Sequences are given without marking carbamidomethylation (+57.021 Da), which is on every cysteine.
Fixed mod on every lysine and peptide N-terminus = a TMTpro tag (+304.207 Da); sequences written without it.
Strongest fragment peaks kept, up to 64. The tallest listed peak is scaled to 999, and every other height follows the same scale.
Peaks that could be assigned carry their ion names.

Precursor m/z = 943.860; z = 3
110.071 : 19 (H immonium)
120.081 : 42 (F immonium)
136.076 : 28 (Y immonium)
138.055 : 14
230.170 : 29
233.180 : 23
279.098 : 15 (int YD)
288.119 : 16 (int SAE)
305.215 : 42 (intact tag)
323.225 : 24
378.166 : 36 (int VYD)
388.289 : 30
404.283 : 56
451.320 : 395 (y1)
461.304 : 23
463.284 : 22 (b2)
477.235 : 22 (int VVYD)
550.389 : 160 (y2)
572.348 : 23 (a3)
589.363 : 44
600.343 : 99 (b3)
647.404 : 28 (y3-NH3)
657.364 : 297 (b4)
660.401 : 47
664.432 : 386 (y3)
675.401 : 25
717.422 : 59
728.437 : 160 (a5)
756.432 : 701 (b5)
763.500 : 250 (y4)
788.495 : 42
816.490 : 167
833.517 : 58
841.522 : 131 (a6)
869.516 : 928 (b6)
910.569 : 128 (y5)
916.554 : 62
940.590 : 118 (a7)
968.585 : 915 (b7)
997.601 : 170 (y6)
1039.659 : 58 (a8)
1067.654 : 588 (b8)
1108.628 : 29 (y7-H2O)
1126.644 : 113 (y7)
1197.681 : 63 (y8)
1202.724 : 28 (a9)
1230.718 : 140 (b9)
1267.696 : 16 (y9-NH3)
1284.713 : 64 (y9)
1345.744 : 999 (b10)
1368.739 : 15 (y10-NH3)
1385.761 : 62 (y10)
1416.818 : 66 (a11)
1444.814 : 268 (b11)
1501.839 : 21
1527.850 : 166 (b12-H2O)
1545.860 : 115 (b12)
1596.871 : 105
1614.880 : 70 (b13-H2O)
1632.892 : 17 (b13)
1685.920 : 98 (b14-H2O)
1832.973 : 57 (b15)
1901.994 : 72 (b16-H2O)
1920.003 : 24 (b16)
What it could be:
  GTHGVIVVYDVTSAESFVNVK: 99%
Mods: only the fixed ones
Molecular formula: C116[13C]14H207N27[15N]4O38
Monoisotopic mass: 2828.5569 Da
Backbone bonds with an ion: 19 of 20
Protein match: Ras-related protein Rab-35 (Rab35, Q5U316)
Protein positions: 80-100
Measured neutral mass: 2828.558 Da
Residues the ladder does not order: G1-T2

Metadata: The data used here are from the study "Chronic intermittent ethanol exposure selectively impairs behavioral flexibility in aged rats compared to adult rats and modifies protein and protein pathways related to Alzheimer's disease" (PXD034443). Species of origin: Rattus norvegicus. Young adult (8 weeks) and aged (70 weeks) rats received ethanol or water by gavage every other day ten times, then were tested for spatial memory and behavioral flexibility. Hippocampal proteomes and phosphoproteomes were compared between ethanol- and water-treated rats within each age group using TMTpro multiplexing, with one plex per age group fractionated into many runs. Sample details: material: hippocampus; time: aged (70 weeks old at start); tmt mix: ethanol gavage and water gavage rats; fraction: 6. Enzyme used for proteolysis: trypsin. The measurements were made on Q Exactive HF.